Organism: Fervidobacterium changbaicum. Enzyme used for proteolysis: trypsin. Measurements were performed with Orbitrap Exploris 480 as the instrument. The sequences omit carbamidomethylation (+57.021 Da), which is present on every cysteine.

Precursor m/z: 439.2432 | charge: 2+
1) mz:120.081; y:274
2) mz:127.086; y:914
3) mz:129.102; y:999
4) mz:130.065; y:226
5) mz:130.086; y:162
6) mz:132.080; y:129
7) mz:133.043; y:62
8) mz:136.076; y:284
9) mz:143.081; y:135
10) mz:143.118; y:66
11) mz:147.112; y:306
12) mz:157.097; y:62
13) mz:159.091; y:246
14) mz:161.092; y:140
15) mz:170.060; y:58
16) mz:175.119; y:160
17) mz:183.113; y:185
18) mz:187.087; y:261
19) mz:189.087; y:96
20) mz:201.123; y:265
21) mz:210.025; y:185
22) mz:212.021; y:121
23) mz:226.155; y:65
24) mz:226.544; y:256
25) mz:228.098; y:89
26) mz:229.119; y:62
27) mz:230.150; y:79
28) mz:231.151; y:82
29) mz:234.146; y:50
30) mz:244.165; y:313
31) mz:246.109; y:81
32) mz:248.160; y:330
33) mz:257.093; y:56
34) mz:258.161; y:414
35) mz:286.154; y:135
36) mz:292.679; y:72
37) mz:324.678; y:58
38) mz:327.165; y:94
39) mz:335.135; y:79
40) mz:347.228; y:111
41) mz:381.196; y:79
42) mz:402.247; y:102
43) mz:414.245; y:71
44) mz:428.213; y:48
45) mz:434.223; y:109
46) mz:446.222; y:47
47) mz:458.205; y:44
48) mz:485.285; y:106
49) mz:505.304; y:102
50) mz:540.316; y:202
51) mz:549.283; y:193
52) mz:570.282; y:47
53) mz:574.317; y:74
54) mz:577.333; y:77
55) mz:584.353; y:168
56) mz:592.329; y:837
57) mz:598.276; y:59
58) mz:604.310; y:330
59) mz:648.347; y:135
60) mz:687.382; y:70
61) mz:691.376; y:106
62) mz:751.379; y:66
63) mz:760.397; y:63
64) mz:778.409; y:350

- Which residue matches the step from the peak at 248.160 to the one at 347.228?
  Difference 99.068, in line with valine (V) (residue mass 99.068).

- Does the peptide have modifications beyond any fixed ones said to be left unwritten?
  No, none to report.

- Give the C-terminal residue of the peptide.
  Lysine, K.

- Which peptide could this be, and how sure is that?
  VWSGTVTK, 0.99

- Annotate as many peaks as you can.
  147.112 is y1; 248.160 is y2; 347.228 is y3; 592.329 is y6; 778.409 is y7; 286.154 is b2; 129.102 is y1-H2O; 130.086 is y1-NH3; 230.150 is y2-H2O; 574.317 is y6-H2O; 760.397 is y7-H2O; 381.196 is y7-NH3^2; 258.161 is a2; 228.098 is SGT-H2O internal; 246.109 is SGT internal; 159.091 is immonium W

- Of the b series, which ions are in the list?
  b2.

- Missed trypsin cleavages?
  None present.

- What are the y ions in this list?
  y1, y2, y3, y6 and y7.